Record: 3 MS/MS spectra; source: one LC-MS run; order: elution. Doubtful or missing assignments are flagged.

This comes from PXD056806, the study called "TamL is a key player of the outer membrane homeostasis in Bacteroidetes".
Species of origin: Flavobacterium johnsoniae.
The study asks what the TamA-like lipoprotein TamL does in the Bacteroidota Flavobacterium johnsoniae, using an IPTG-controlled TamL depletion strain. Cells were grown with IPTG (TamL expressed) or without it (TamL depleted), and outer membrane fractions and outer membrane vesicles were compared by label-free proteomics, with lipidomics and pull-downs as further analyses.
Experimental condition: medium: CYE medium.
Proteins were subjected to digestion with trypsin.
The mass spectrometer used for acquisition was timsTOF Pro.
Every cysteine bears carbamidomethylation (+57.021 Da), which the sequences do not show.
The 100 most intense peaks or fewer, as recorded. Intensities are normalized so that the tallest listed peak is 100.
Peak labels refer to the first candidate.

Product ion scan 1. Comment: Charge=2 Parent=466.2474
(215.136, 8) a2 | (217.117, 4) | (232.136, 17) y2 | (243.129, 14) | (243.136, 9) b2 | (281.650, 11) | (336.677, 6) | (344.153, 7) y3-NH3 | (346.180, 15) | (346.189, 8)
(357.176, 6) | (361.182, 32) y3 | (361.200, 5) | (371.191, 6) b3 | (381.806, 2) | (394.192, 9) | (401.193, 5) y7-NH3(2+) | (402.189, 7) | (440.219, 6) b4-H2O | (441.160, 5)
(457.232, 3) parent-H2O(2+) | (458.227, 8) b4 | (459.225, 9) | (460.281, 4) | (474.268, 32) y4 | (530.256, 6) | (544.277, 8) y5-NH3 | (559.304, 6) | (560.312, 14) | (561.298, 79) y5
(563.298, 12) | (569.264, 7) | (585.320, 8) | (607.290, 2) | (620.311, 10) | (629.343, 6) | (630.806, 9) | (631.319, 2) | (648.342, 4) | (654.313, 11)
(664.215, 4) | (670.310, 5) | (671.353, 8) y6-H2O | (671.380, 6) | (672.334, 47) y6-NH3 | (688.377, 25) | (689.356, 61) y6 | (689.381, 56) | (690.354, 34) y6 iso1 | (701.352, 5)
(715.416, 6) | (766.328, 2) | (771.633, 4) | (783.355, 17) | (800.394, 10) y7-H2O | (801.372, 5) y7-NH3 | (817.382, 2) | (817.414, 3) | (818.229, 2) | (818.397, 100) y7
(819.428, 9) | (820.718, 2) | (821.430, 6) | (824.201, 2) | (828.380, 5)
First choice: IEQSLQ[Deamidated]GR (secure)

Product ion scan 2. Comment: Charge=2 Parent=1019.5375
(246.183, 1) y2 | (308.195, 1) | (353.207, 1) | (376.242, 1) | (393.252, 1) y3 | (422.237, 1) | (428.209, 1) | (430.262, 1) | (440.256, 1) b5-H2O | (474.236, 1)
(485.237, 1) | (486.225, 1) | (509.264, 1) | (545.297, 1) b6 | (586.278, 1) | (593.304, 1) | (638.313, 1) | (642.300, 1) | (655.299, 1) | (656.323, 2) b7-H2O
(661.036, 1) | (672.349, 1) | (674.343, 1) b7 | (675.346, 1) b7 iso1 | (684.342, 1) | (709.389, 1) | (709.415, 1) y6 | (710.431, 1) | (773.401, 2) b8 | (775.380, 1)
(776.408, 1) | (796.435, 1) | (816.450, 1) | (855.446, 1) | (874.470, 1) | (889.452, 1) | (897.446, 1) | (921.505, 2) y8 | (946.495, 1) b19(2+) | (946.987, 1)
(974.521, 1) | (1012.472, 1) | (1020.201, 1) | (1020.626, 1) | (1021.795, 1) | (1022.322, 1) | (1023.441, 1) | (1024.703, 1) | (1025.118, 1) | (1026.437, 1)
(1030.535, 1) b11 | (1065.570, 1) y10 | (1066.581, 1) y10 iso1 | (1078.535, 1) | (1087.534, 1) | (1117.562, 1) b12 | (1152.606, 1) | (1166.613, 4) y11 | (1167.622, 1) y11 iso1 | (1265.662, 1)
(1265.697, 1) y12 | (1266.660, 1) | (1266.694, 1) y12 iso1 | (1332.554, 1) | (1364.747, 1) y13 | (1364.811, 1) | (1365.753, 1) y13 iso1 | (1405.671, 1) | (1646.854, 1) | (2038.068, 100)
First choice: GITVSSEVVTGSPDKSTFVK (probable)

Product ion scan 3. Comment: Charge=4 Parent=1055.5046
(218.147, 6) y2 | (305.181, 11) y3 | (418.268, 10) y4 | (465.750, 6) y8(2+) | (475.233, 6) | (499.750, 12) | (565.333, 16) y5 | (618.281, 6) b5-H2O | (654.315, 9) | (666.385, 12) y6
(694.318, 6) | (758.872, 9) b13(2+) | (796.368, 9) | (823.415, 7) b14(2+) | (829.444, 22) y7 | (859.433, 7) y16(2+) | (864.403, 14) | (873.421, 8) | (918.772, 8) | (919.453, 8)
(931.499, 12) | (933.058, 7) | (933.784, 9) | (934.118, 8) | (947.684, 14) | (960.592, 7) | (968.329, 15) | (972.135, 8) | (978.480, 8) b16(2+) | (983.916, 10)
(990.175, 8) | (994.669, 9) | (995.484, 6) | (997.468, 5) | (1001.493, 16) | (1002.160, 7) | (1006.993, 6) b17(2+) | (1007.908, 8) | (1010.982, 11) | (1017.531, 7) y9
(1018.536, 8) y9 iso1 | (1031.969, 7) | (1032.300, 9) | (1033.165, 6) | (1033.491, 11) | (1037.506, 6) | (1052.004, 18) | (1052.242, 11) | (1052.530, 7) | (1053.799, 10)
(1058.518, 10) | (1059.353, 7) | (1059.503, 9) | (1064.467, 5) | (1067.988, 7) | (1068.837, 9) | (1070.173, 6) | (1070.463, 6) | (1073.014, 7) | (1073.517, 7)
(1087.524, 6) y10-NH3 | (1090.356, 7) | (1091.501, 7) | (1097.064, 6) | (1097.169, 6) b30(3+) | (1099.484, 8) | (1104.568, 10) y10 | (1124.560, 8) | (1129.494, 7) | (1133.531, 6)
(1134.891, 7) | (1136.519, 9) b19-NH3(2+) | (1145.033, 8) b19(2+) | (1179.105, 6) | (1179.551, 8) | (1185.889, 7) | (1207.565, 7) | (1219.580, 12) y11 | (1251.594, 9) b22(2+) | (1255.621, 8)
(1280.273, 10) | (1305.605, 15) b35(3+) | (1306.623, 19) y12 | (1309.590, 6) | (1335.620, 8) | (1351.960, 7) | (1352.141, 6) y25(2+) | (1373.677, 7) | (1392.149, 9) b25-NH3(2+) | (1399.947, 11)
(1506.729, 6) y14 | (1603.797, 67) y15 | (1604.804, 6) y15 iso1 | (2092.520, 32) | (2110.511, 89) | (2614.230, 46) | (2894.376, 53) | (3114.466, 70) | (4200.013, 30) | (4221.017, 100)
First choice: MKDFNPADKIQDLQ[Deamidated]YFGEFGGVNPSISDSSTYTFLSAK (favoured) / MKDFNPADKIQ[Deamidated]DLQYFGEFGGVNPSISDSSTYTFLSAK (outside chance) / MKDFN[Deamidated]PADKIQDLQYFGEFGGVNPSISDSSTYTFLSAK (outside chance)
Too few site-determining ions to place the modification firmly.